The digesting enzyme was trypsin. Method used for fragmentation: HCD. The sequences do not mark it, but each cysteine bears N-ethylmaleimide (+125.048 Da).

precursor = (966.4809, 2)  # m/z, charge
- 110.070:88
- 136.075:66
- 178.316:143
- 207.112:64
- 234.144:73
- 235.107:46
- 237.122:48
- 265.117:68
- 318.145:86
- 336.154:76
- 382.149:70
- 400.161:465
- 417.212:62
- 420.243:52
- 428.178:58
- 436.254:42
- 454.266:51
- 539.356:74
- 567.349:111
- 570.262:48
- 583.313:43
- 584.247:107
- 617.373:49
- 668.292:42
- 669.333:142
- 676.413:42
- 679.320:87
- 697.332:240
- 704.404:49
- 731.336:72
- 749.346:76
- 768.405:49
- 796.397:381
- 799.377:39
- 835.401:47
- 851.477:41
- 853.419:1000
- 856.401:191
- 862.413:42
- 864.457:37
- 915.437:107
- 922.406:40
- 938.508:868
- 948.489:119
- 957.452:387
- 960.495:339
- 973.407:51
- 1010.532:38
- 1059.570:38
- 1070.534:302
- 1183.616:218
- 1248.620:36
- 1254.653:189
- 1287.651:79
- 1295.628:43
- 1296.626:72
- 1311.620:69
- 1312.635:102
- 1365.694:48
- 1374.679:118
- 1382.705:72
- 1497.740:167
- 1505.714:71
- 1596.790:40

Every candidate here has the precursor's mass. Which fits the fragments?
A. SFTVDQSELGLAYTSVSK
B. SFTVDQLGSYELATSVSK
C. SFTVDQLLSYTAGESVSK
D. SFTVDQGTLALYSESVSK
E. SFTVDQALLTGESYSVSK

E fits best. Count of matched b and y ions: 9 for A, 8 for B, 8 for C, 10 for D and 14 for E.

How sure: 0.99
Peak assignments:
ion	m/z
imm. Y	136.08
a(2)	207.11
y(2)	234.14
b(2)	235.11
b(3)-H2O	318.15
b(3)	336.15
b(4)-H2O	417.21
y(4)	420.24
y(5)	583.31
b(7)-H2O	731.34
b(7)	749.35
y(7)	799.38
y(8)	856.40
y(9)	957.45
y(10)	1070.53
y(11)	1183.62
y(12)	1254.65
y(13)-NH3	1365.69
y(13)	1382.71
y(14)	1497.74